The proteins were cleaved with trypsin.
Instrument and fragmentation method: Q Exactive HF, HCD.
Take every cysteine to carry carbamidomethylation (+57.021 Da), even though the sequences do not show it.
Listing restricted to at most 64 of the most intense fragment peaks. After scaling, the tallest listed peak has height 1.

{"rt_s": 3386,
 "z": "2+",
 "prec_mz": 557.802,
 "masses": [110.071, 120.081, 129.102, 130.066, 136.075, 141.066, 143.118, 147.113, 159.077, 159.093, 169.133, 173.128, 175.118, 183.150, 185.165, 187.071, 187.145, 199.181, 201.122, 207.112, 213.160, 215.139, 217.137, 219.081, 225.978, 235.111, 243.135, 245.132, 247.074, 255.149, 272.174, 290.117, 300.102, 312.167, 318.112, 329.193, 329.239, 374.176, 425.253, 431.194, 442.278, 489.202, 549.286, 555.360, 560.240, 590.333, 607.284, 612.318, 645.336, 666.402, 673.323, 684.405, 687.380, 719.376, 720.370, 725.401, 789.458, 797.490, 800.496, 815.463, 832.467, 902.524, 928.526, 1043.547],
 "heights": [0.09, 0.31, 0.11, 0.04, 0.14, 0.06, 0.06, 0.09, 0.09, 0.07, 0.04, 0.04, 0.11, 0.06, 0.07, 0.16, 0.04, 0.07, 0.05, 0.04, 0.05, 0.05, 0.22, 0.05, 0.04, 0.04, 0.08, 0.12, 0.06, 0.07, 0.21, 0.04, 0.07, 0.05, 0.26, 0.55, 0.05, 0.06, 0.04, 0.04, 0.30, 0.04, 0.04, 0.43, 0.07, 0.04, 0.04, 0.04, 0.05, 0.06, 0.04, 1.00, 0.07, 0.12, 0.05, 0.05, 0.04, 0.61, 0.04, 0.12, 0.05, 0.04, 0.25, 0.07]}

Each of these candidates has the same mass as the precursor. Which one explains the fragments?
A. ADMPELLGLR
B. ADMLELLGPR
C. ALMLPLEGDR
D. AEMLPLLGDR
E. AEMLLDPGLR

Select B (ADMLELLGPR).

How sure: confident
Fragment ions:
a2 159.077
y1 175.118
b2 187.071
int LE-CO 215.139
int ML-CO 217.137
int DM-CO 219.081
int LE 243.135
int ML 245.132
int DM 247.074
y2-NH3 255.149
y2 272.174
a3 290.117
b3-H2O 300.102
y3-NH3 312.167
b3 318.112
y3 329.193
int MLE 374.176
y4-NH3 425.253
b4 431.194
y4 442.278
int DMLE 489.202
precursor-NH3²⁺ 549.286
y5 555.360
b5 560.240
y6-H2O 666.402
b6 673.323
y6 684.405
y7 797.490
y8 928.526
y9 1043.547